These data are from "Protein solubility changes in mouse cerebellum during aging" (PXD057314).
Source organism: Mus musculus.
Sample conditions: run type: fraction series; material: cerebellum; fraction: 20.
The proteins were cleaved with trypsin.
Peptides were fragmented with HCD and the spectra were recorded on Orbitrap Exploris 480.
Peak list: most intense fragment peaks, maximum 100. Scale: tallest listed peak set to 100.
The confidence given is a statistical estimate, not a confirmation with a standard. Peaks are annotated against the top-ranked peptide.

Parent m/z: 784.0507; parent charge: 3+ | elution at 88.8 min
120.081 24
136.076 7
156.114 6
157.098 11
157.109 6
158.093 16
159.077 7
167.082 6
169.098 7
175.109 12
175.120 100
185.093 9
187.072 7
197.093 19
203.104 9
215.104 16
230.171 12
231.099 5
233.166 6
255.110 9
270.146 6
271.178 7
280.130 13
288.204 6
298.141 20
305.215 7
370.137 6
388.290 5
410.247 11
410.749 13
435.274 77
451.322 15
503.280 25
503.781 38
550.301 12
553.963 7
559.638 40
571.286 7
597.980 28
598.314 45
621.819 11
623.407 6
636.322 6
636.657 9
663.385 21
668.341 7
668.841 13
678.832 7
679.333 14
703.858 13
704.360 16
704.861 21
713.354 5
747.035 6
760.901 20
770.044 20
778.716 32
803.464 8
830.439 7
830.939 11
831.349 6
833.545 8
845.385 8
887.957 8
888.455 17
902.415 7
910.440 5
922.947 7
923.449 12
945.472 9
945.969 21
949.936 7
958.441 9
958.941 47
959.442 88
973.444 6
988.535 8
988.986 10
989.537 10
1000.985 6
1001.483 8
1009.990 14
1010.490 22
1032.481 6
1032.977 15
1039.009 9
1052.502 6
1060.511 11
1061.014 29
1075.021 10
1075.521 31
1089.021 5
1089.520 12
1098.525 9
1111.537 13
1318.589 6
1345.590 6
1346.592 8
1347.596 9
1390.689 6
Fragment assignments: 175.120 y1 +R; 288.204 y2 +L; 435.274 y3 +F; 550.301 y4 +D; 663.385 y5 +L; 410.247 y6++ +R; 503.280 y8++ +GE; 668.341 y12++; 703.858 y13++ +A; 215.104 b2 +(+42.01)-AT; 831.349 b7; 1345.590 b13; 958.441 b18++; 157.109 y1-H2O; 158.093 y1-NH3; 271.178 y2-NH3; 988.535 y8-NH3; 197.093 b2-H2O; 298.141 b3-H2O; 120.081 Imm-F; 704.360 y13++ M+1; 704.861 y13++ M+2; 1346.592 b13 M+1; 1347.596 b13 M+2
Suggested sequence: (+42.01)-ATTEDDRLAGSGEGERLDFLR, 99%
Monoisotopic mass: 2349.1197 Da; Error: +4.5 ppm; Bonds covered: 11 of 20; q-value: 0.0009; Taxon: Mus musculus; Neutral mass: 2349.130 Da